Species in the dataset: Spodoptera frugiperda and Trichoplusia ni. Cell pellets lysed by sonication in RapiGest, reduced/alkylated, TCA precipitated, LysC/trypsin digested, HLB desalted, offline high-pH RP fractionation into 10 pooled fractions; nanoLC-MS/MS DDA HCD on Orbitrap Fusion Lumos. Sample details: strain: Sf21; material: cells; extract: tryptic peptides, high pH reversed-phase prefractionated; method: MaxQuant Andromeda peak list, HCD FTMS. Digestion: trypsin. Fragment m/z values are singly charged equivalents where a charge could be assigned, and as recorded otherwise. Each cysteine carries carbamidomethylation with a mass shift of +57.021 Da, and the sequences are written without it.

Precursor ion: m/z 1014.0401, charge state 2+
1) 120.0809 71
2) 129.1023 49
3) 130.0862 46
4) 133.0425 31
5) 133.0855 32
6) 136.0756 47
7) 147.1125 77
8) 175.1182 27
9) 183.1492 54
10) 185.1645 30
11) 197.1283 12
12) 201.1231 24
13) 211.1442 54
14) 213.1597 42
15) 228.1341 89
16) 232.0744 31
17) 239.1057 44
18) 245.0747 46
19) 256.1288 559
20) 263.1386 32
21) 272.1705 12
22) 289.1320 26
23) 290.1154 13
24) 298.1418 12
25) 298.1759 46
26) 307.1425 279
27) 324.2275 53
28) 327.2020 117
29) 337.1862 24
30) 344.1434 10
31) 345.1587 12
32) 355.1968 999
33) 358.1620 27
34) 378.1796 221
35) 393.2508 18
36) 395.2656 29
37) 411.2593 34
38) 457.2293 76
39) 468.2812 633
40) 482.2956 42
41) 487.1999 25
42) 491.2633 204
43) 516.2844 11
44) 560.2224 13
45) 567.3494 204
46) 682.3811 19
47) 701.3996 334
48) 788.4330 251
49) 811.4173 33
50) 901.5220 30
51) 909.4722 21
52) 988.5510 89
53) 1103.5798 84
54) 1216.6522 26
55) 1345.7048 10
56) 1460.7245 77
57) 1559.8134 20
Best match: (+27.99)-NLVLVDELDSLSPILACK (90%)
Chemical formula: C89H151N21O30S; Calculated mass: 2026.0656 Da; Intensity explained: 92%; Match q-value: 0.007; Neutral mass: 2026.066 Da; Order taken from the database: N1-L2, P13-I14
Ion assignments: 147.1125 = y(1); 307.1425 = y(2); 378.1796 = y(3); 491.2633 = y(4); 701.3996 = y(6); 788.4330 = y(7); 901.5220 = y(8); 988.5510 = y(9); 1103.5798 = y(10); 1216.6522 = y(11); 1345.7048 = y(12); 1460.7245 = y(13); 256.1288 = b(2); 355.1968 = b(3); 468.2812 = b(4); 567.3494 = b(5); 682.3811 = b(6); 811.4173 = b(7); 129.1023 = y(1)-H2O; 130.0862 = y(1)-NH3; 289.1320 = y(2)-H2O; 290.1154 = y(2)-NH3; 337.1862 = b(3)-H2O; 228.1341 = a(2); 327.2020 = a(3); 183.1492 = int PI-CO; 185.1645 = int LV-CO; 201.1231 = int SL; 211.1442 = int PI; 213.1597 = int LV; 232.0744 = int AC; 245.0747 = int DE; 298.1759 = int LSP; 324.2275 = int PIL; 344.1434 = int VDE; 345.1587 = int LAC; 358.1620 = int DEL; 395.2656 = int PILA; 411.2593 = int LSPI; 457.2293 = int LVDE; 133.0425 = C(cam) immonium